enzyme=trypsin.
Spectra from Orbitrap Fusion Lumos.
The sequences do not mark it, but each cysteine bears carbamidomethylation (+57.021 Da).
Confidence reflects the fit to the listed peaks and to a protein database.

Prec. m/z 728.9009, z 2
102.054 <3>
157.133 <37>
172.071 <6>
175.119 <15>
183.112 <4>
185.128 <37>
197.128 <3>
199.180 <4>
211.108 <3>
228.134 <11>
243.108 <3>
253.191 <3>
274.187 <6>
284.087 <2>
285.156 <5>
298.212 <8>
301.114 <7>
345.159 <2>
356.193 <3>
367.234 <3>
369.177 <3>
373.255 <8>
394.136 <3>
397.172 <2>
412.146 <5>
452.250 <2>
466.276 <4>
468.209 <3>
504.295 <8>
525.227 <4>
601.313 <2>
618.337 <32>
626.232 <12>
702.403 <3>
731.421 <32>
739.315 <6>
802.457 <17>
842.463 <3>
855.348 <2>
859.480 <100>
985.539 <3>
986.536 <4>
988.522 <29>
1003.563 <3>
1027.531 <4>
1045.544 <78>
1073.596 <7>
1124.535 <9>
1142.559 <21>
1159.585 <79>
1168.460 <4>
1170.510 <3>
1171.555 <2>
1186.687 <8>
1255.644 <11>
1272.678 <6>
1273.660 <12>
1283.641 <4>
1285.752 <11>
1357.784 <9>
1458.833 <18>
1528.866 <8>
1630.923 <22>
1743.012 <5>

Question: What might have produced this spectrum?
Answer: ALLNGEGAINMVVR - 99%

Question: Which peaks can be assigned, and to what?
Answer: 102.054 is imm. E | 157.133 is a2 | 172.071 is internal-NG | 175.119 is y1 | 185.128 is b2 | 228.134 is internal-LN | 274.187 is y2 | 285.156 is internal-LNG | 298.212 is b3 | 301.114 is internal-NGE | 345.159 is internal-NMV | 356.193 is internal-GAIN | 373.255 is y3 | 452.250 is b5-NH3 | 504.295 is y4 | 601.313 is y5-NH3 | 618.337 is y5 | 731.421 is y6 | 802.457 is y7 | 859.480 is y8 | 988.522 is y9 | 1027.531 is y10-H2O | 1045.544 is y10 | 1142.559 is y11-NH3 | 1159.585 is y11 | 1255.644 is y12-NH3 | 1272.678 is y12

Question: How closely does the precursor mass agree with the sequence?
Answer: Theoretical m/z = 728.9007, thus error = +0.3 ppm.

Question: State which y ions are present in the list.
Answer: y1, y2, y3, y4, y5, y6, y7, y8, y9, y10, y11 and y12.

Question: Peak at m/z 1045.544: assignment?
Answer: mz=1045.544; ion=y10; description=the last 10 residues (GEGAINMVVR), charge 1+

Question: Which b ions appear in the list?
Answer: b2 and b3.